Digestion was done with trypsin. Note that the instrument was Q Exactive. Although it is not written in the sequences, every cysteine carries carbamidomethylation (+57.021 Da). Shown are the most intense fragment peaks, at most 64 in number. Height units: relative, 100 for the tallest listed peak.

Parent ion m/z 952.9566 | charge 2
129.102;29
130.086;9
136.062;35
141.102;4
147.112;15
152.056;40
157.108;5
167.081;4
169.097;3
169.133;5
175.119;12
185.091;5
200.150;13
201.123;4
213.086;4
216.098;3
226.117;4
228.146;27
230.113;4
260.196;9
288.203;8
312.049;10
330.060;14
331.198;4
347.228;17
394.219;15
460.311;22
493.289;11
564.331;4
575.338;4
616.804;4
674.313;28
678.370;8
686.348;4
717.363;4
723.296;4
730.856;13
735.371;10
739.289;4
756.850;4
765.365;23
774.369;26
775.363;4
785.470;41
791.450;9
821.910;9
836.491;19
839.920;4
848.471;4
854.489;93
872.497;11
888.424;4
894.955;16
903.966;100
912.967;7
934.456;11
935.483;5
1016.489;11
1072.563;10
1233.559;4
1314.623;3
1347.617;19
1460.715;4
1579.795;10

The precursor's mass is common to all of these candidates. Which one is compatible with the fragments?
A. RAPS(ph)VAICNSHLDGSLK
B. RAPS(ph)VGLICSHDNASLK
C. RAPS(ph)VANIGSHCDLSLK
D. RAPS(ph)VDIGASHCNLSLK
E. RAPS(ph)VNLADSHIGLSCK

The answer is RAPS(ph)VANIGSHCDLSLK, option C. The counts of b and y ions that match are 5 for A, 5 for B, 9 for C, 7 for D and 4 for E.

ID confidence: almost certain
Ion assignments: 129.102 = y_1-18; 130.086 = y_1-17; 141.102 = int AP-28; 147.112 = y_1; 169.097 = int AP; 200.150 = a_2; 201.123 = int LS; 228.146 = b_2; 260.196 = y_2; 347.228 = y_3; 394.219 = b_4-98; 460.311 = y_4; 493.289 = b_5-98; 564.331 = b_6-98; 575.338 = y_5; 616.804 = b_12-98^2+; 674.313 = b_13-98^2+; 678.370 = b_7-98; 717.363 = y_6-18; 723.296 = b_13^2+; 730.856 = b_14-98^2+; 735.371 = y_6; 774.369 = b_15-98^2+; 791.450 = b_8-98; 848.471 = b_9-98; 903.966 = precursor-98^2+; 1016.489 = y_9; 1072.563 = b_11-98; 1347.617 = b_13-98; 1460.715 = b_14-98; 1579.795 = y_15-98